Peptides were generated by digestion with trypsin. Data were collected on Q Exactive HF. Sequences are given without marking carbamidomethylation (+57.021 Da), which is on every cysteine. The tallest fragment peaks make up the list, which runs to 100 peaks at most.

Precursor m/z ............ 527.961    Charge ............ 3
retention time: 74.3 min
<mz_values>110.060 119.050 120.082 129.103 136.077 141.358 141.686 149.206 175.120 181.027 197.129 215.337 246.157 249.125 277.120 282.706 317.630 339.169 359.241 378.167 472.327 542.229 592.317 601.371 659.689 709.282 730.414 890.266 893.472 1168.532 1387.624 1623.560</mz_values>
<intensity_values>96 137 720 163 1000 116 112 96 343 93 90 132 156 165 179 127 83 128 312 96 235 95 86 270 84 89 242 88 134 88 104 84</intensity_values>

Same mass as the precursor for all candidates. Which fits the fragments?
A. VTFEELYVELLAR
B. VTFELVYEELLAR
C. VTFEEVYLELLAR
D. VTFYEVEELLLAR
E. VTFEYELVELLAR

B fits best. A count of matched b and y ions gives 5 for A, 7 for B, 5 for C, 4 for D and 5 for E.

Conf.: almost certain, 99%
Fragment assignments: 136.077 [Imm-Y] | 120.082 [Imm-F] | 175.120 [y1] | 359.241 [y3] | 601.371 [y5] | 730.414 [y6] | 472.327 [y4] | 277.120 [internal-FE] | 249.125 [internal-TF] | 246.157 [y2] | 893.472 [y7] | 378.167 [internal-TFE]